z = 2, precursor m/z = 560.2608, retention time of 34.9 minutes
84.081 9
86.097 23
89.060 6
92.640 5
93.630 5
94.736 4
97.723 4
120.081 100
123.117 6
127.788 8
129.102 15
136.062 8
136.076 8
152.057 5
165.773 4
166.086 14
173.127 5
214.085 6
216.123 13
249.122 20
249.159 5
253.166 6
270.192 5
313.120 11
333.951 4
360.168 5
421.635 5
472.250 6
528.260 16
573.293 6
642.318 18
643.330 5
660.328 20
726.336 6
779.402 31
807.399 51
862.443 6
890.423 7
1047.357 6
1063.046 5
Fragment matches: 166.09 is y1 | 313.12 is y2 | 270.19 is b2 | 472.25 is b4 | 573.29 is b5 | 660.33 is b6 | 807.40 is b7 | 249.12 is y2-CH4SO | 253.17 is b2-NH3 | 642.32 is b6-H2O | 779.40 is a7 | 528.26 is precursor-CH4SO++ | 86.10 is imm. L/I | 120.08 is imm. F
Possible identities:
  IRSDTSFM[+15.9949]F | confident, 99%
Modifications: oxidation on M8; Formula: C49H74N12O16S; Monoisotopic mass: 1118.5066 Da; Mass error: +0.4 ppm; Protein match: Annexin A4 (ANXA4, P09525); Taxon: Homo sapiens; Neutral mass: 1118.507 Da; Order not shown by the fragments: I1-R2, S3-D4

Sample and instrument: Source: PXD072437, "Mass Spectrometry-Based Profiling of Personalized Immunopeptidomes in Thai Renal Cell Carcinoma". The sample was prepared from Homo sapiens. Recorded for this sample: material: kidney tumour tissue; clinical group: renal cell carcinoma; extract: HLA class I immunopeptides (W6/32 immunoprecipitation); fraction: 6. Measurement was carried out with no protease digestion. MS used: Q Exactive HF.